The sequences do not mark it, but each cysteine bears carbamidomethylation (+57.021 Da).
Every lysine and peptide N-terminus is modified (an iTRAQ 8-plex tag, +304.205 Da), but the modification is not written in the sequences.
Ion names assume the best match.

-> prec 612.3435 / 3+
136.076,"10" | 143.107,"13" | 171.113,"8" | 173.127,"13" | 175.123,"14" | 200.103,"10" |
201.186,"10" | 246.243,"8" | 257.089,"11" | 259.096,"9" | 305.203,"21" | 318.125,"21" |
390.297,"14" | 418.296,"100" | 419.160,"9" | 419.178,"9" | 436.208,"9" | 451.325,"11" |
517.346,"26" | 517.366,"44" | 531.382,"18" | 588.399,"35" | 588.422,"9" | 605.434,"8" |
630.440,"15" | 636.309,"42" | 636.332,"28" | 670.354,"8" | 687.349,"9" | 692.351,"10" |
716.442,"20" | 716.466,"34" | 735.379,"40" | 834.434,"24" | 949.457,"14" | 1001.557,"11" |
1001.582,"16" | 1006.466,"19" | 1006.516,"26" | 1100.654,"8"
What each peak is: {"636.309": "y5", "735.379": "y6 +V", "834.434": "y7 +V", "1006.516": "y9 +GD", "418.296": "b1 +I", "517.366": "b2 +V", "588.399": "b3 +A", "716.466": "b4 +Q", "1001.582": "b7 +IGD", "1100.654": "b8 +V", "318.125": "y2-NH3", "419.178": "y3-NH3", "390.297": "a1", "171.113": "internal VA", "200.103": "internal AQ"}
Peptide: IVAQIGDVVSLTCR
P(correct): 0.99
Modified residues: only the fixed ones; Formula: C72[13C]7H139N22[15N]O24S; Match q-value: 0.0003; Protein: Ig-like domain-containing protein (VCAM1, A0ABI7Z2Z2); Protein positions: 92-105; Organism: Felis catus; Precursor neutral mass: 1834.009 Da; Order not shown by the fragments: G6-D7, S10-R14

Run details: The sample derives from Felis catus. Recorded for this sample: time: 7 days post-infection. Proteins were digested with trypsin. Which instrument? TripleTOF 5600.